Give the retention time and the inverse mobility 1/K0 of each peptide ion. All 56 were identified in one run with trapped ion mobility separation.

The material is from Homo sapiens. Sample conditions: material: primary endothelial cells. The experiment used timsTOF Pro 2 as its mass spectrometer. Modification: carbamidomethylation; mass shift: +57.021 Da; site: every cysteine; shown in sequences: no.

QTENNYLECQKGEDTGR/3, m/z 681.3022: 10.4 min, 1/K0 0.916
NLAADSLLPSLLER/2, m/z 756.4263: 56.8 min, 1/K0 1.036
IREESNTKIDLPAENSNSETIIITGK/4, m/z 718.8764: 32.3 min, 1/K0 0.982
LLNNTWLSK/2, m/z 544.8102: 31.8 min, 1/K0 0.884
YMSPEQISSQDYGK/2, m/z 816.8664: 21.1 min, 1/K0 1.047
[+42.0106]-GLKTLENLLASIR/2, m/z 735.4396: 60.3 min, 1/K0 1.017
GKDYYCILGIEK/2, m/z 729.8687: 32.9 min, 1/K0 1.022
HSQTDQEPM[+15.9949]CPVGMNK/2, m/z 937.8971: 10.5 min, 1/K0 1.095
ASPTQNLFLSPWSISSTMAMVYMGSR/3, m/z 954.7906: 63.5 min, 1/K0 1.115
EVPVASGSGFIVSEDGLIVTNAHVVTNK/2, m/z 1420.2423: 50.3 min, 1/K0 1.402
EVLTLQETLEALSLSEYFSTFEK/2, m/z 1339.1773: 63.8 min, 1/K0 1.380
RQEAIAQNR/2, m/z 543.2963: 5.8 min, 1/K0 0.865
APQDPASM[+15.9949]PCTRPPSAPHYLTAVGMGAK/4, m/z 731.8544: 28.4 min, 1/K0 1.014
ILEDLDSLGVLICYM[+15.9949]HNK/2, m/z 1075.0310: 55.6 min, 1/K0 1.351
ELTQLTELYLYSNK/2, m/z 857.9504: 49.2 min, 1/K0 1.104
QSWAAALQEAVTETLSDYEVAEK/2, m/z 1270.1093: 63.3 min, 1/K0 1.347
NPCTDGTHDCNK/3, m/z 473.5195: 5.1 min, 1/K0 0.773
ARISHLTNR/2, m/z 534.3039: 12.0 min, 1/K0 0.909
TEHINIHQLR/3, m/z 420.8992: 12.7 min, 1/K0 0.738
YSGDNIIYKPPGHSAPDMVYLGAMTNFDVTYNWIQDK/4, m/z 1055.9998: 59.4 min, 1/K0 1.151
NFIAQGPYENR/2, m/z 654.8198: 20.6 min, 1/K0 0.964
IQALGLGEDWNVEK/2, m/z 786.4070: 41.9 min, 1/K0 1.040
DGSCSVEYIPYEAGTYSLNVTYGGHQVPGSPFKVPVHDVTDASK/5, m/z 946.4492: 50.9 min, 1/K0 1.127
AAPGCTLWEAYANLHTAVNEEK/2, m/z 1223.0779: 49.1 min, 1/K0 1.386
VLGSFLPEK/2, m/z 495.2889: 33.0 min, 1/K0 0.819
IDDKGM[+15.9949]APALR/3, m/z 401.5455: 10.8 min, 1/K0 0.754
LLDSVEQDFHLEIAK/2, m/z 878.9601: 47.9 min, 1/K0 1.181
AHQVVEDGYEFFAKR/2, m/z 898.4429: 28.5 min, 1/K0 1.162
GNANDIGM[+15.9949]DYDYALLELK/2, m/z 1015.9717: 50.5 min, 1/K0 1.166
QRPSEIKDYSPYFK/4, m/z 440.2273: 20.9 min, 1/K0 0.771
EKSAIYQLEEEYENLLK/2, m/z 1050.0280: 57.5 min, 1/K0 1.203
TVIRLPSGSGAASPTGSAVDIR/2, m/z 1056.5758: 32.2 min, 1/K0 1.201
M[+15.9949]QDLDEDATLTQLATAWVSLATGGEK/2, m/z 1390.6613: 64.0 min, 1/K0 1.400
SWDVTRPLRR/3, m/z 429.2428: 19.0 min, 1/K0 0.732
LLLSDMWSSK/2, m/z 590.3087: 46.8 min, 1/K0 0.900
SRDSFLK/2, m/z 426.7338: 10.1 min, 1/K0 0.806
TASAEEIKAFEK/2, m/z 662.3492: 17.3 min, 1/K0 1.010
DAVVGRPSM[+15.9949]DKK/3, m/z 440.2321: 6.4 min, 1/K0 0.724
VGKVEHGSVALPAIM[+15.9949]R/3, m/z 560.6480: 20.5 min, 1/K0 0.860
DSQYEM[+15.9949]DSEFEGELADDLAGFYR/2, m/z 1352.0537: 58.8 min, 1/K0 1.320
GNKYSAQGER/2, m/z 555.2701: 5.2 min, 1/K0 0.867
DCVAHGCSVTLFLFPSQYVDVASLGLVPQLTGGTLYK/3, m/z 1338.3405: 63.5 min, 1/K0 1.236
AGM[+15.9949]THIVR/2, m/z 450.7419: 6.4 min, 1/K0 0.842
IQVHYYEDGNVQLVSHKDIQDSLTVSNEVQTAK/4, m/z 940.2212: 35.9 min, 1/K0 1.091
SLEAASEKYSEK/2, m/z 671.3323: 9.3 min, 1/K0 1.014
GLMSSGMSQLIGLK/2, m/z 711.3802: 50.8 min, 1/K0 1.008
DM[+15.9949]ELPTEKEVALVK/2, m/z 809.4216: 27.7 min, 1/K0 1.093
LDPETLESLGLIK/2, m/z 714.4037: 53.5 min, 1/K0 1.013
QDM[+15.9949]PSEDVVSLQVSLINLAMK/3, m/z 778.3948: 61.3 min, 1/K0 1.037
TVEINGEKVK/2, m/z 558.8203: 10.2 min, 1/K0 0.931
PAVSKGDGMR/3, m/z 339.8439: 6.3 min, 1/K0 0.732
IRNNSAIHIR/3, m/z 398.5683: 8.8 min, 1/K0 0.756
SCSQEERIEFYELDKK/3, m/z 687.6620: 23.8 min, 1/K0 0.930
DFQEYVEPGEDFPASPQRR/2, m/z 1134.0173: 34.3 min, 1/K0 1.231
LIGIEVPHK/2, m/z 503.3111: 25.6 min, 1/K0 0.844
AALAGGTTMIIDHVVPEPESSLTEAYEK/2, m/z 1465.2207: 51.7 min, 1/K0 1.500